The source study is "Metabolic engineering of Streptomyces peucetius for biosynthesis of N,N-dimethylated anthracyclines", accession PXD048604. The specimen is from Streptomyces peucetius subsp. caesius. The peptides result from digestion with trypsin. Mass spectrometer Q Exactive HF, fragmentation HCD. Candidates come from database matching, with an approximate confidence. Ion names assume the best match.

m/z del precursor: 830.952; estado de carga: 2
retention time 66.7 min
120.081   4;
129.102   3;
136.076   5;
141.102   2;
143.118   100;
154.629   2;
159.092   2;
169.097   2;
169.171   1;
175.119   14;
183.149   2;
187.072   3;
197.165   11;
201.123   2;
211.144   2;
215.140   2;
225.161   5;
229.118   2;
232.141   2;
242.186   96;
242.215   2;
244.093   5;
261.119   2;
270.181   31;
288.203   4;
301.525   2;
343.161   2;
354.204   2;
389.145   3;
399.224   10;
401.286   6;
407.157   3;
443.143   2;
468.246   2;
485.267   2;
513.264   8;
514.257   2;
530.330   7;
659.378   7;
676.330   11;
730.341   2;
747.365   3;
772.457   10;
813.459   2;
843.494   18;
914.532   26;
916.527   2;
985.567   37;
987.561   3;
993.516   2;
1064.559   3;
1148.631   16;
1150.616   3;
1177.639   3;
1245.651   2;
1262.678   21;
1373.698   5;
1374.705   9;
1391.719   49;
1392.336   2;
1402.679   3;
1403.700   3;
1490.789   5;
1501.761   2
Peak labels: y1 +R = 175.119 | y2 +L = 288.203 | y3 +I = 401.286 | y4 +E = 530.330 | y5 +E = 659.378 | y6 +L = 772.457 | y7 +A = 843.494 | y8 +A = 914.532 | y9 +A = 985.567 | y10 +Y = 1148.631 | y11 +N = 1262.678 | y12 +E = 1391.719 | y13 +V = 1490.789 | b2 +[+57.0215]-LV = 270.181 | b3 +E = 399.224 | b4 +N = 513.264 | b5 +Y = 676.330 | b6 +A = 747.365 | b12 = 1373.698 | y11-NH3 = 1245.651 | b6-NH3 = 730.341 | a1 = 143.118 | a2 = 242.186 | internal VE-CO = 201.123 | internal VE = 229.118 | internal EN = 244.093 | internal VEN = 343.161 | internal ENY-H2O = 389.145 | internal ENY = 407.157 | imm Y = 136.076
Shortlist:
  [+57.0215]-LVENYAAALEEILR (confidence 75%)